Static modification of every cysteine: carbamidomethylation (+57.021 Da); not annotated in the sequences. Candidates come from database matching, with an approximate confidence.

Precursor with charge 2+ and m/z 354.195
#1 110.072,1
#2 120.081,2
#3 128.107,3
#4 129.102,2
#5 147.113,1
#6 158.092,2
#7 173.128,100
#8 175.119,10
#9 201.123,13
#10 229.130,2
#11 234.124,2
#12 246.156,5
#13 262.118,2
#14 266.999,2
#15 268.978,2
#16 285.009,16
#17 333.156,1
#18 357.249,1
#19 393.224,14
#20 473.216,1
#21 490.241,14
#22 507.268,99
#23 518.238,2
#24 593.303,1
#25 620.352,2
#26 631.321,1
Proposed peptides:
  SLNFAR 99%
Theoretical neutral mass: 706.3762 Da
Share of listed intensity explained: 88%
Bond coverage: 5 of 5
Measured neutral mass: 706.375 Da
Matched peaks:
m/z 175.119: y1
m/z 246.156: y2
m/z 393.224: y3
m/z 507.268: y4
m/z 620.352: y5
m/z 201.123: b2
m/z 158.092: y1-NH3
m/z 229.130: y2-NH3
m/z 490.241: y4-NH3
m/z 173.128: a2
m/z 234.124: internal NF-CO
m/z 262.118: internal NF
m/z 333.156: internal NFA
m/z 120.081: imm. F

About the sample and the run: Material from Homo sapiens was analysed. Proteins were proteolysed with trypsin. Frag. method: HCD.